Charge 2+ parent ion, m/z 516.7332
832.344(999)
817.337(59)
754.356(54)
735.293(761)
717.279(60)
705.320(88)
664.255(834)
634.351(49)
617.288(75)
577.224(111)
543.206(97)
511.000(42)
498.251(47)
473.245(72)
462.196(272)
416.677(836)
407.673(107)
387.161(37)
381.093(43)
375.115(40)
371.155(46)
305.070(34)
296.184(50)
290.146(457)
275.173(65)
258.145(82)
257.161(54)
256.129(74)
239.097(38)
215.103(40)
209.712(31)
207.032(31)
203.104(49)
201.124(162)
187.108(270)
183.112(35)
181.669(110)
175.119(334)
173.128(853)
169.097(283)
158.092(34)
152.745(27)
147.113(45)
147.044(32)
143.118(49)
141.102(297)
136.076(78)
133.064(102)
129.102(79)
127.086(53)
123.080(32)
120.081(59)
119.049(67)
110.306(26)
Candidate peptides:
#1 TVPASDGDDR (99%)
Mods: none | Elemental formula: C40H65N13O19 | Monoisotopic mass: 1031.4520 Da | Error: -0.1 ppm | Share of listed intensity explained: 77% | Bonds covered: 7 of 9 | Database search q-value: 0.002 | Source protein: Acyl-AMP synthetase (fadD31, I6Y7V6) | Location: 537-546 | Species: Mycobacterium tuberculosis | Precursor neutral mass: 1031.452 Da | Termini: one end was not made by the enzyme | Residues whose order the peaks leave open: T1-V2, G7-D8
Identified fragments: int PA-CO 141.102; y1-NH3 158.092; int PA 169.097; a2 173.128; y1 175.119; b2-H2O 183.112; b2 201.124; int PAS 256.129; y2 290.146; int PASD 371.155; int SDGD 375.115; y3-H2O 387.161; y8-H2O^2 407.673; y8^2 416.677; y4 462.196; int PASDGD 543.206; y5 577.224; y6 664.255; y7-H2O 717.279; y7 735.293; y8 832.344

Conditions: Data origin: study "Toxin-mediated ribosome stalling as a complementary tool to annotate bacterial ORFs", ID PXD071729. Sample organism: Mycobacterium tuberculosis H37Rv. The proteins were cleaved with trypsin. Data were collected on Orbitrap Eclipse.